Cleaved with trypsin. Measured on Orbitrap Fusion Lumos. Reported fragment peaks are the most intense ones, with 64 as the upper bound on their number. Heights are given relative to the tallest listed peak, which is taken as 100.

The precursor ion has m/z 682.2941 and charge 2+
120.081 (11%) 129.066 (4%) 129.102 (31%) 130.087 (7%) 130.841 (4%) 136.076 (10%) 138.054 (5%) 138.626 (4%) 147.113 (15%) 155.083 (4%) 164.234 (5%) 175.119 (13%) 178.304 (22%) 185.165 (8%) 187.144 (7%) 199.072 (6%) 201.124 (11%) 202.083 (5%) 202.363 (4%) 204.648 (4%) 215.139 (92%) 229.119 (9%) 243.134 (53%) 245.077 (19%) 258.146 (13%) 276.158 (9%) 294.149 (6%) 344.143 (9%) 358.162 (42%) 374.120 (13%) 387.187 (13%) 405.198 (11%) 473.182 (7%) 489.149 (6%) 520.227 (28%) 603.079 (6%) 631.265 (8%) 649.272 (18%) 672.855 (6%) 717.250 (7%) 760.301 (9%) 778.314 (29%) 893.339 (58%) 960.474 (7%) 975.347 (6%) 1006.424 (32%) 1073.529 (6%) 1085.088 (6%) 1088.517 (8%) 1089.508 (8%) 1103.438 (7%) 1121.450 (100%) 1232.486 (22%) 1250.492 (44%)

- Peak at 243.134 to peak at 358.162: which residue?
  The spacing comes out at 115.028. That corresponds to aspartate (D), residue mass 115.027.

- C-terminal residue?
  Residue: lysine (K).

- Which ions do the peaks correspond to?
  147.113 y1, 276.158 y2, 405.198 y3, 649.272 y5, 778.314 y6, 893.339 y7, 1006.424 y8, 1121.450 y9, 1250.492 y10, 243.134 b2, 358.162 b3, 129.102 y1-H2O, 130.087 y1-NH3, 258.146 y2-H2O, 387.187 y3-H2O, 631.265 y5-H2O, 760.301 y6-H2O, 1103.438 y9-H2O, 1232.486 y10-H2O, 215.139 a2, 201.124 internal-DI-CO, 229.119 internal-DI, 245.077 internal-ED, 374.120 internal-EN[+0.9840]E, 489.149 internal-DEN[+0.9840]E

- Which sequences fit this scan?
  IEDIDEN[+0.9840]EEEK
Conf.: highly likely, 95%

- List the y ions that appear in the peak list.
  y1, y2, y3, y5, y6, y7, y8, y9 and y10.

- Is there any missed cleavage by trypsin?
  Count: 0.

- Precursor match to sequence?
  From the calculated m/z, 682.2910, an error of +4.5 ppm follows.